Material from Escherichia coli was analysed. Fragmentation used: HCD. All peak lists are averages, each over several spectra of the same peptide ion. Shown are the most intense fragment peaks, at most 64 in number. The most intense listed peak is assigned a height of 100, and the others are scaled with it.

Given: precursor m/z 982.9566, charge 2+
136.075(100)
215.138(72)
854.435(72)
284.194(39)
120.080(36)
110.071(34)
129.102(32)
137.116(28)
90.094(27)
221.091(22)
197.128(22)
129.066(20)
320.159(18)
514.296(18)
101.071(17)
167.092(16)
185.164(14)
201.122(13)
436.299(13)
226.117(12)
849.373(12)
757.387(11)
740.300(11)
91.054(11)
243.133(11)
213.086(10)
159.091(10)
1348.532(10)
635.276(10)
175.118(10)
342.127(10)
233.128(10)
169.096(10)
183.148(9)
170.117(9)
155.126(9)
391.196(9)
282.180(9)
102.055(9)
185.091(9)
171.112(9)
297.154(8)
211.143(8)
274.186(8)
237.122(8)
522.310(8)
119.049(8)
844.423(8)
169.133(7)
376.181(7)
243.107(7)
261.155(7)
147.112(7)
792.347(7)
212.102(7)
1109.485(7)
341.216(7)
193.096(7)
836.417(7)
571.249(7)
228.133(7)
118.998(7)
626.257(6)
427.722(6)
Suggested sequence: YGVIALGDSSYVNFCN(+0.98)GGK (prob. 90%)
Mods: deamidation on N16
Chemical formula: C87H129N21O29S
Intensity explained: 31%
Backbone bonds with an ion: 8 of 18
Protein: Flavodoxin YqcA (yqcA, P65367)
Residues: 87-105
Residues whose order the peaks leave open: Y1-G2, I4-L6, G7-V12, F14-C15
Peak identities:
136.075(100) Imm-Y
215.138(72) ?
854.435(72) ?
284.194(39) int VIA
120.080(36) Imm-F
110.071(34) ?
129.102(32) y1-H2O
137.116(28) ?
90.094(27) ?
221.091(22) b2
197.128(22) ?
129.066(20) ?
320.159(18) b3
514.296(18) ?
101.071(17) ?
167.092(16) ?
185.164(14) ?
201.122(13) ?
436.299(13) ?
226.117(12) ?
849.373(12) ?
757.387(11) ?
740.300(11) y7
91.054(11) ?
243.133(11) ?
213.086(10) ?
159.091(10) ?
1348.532(10) y13
635.276(10) ?
175.118(10) ?
342.127(10) ?
233.128(10) ?
169.096(10) ?
183.148(9) ?
170.117(9) ?
155.126(9) ?
391.196(9) ?
282.180(9) ?
102.055(9) ?
185.091(9) ?
171.112(9) ?
297.154(8) ?
211.143(8) ?
274.186(8) ?
237.122(8) ?
522.310(8) ?
119.049(8) ?
844.423(8) ?
169.133(7) ?
376.181(7) y4
243.107(7) ?
261.155(7) y3
147.112(7) y1
792.347(7) ?
212.102(7) ?
1109.485(7) ?
341.216(7) int GVIA
193.096(7) a2
836.417(7) ?
571.249(7) ?
228.133(7) ?
118.998(7) ?
626.257(6) y6
427.722(6) ?